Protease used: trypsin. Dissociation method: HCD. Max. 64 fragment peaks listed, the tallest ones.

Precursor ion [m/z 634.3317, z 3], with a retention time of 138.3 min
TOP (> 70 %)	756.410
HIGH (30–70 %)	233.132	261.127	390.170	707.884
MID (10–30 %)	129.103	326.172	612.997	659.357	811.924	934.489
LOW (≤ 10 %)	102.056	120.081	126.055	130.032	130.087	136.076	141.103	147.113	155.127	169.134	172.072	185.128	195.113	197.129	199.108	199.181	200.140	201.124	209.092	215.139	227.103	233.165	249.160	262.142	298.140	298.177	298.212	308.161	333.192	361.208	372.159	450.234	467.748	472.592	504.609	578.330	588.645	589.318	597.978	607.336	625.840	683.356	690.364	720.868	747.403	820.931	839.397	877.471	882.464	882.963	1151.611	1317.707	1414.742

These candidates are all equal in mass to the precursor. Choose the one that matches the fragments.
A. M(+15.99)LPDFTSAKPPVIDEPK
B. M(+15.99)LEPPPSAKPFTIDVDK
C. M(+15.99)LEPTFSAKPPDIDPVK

(B)

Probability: 0.99
Peak annotations: immonium E 102.056, immonium F 120.081, y1-H2O 129.103, y1-NH3 130.087, y1 147.113, int(PP) 195.113, b2-CH4SO 197.129, int(EP-CO) 199.108, int(AK) 200.140, int(EP-H2O) 209.092, int(TI) 215.139, int(EP) 227.103, a2 233.132, b2 261.127, y2 262.142, b3-CH4SO 326.172, y3 361.208, b3-H2O 372.159, b3 390.170, int(PPPSA) 450.234, y8++ 467.748, y14+++ 504.609, int(PPPSAK) 578.330, y5 589.318, parent-CH4SO+++ 612.997, y12++ 659.357, y6 690.364, y13++ 707.884, y14-H2O++ 747.403, y14++ 756.410, y15++ 820.931, b8 839.397, y16++ 877.471, y8 934.489, y12 1317.707